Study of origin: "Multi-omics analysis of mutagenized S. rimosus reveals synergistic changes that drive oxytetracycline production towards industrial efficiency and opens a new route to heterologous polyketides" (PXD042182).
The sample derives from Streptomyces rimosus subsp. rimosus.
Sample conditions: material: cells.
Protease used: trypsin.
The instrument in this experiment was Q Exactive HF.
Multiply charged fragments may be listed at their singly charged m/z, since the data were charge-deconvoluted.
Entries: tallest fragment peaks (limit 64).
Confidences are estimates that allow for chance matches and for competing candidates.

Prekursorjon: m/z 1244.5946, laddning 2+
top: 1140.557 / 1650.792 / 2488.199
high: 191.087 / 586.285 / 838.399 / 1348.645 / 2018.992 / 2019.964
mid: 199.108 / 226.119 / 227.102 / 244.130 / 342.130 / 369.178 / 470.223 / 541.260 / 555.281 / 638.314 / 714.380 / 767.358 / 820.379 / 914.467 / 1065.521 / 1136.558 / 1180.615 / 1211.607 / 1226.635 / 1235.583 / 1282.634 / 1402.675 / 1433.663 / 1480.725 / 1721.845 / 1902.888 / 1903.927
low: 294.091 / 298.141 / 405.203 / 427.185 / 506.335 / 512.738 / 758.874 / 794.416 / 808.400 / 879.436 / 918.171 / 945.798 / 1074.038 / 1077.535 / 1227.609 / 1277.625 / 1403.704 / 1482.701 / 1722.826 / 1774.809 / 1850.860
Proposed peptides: {"[Delta:H(2)C(2)]-AEDKPAEAPAAEAAPEAEKPAAEQA": "probable"}
Modified residues: an acetaldehyde adduct on the N-terminus; Calculated mass: 2487.1765 Da; Error: -0.8 ppm; Backbone bonds with an ion: 14 of 24; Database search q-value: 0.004; Source protein: Small ribosomal subunit protein uS2 (rpsB, A0ABY3Z2H7); Location: 269-293; Protein's organism: Streptomyces rimosus; Observed mass: 2487.175 Da
Annotated peaks: 2488.20 -> precursor, 1650.79 -> y17, 1140.56 -> y11, 586.29 -> y6, 1348.65 -> b14, 2018.99 -> y21, 838.40 -> b8, 767.36 -> b7, 369.18 -> internal PAEA, 1902.89 -> b19, 342.13 -> b3, 244.13 -> internal DK, 714.38 -> y7, 555.28 -> internal PEAEK, 227.10 -> b2, 199.11 -> a2, 1211.61 -> y12, 470.22 -> b4, 638.31 -> b6, 820.38 -> b8-H2O, 1721.85 -> y18, 1903.93 -> y20-H2O, 1065.52 -> y22-NH3++, 1235.58 -> precursor-H2O++, 914.47 -> y9, 1282.63 -> y13, 1850.86 -> y19, 1774.81 -> b18, 1074.04 -> y22++, 1077.54 -> b11, 1277.63 -> b13, 427.19 -> internal PEAE, 298.14 -> internal PAE, 1482.70 -> y15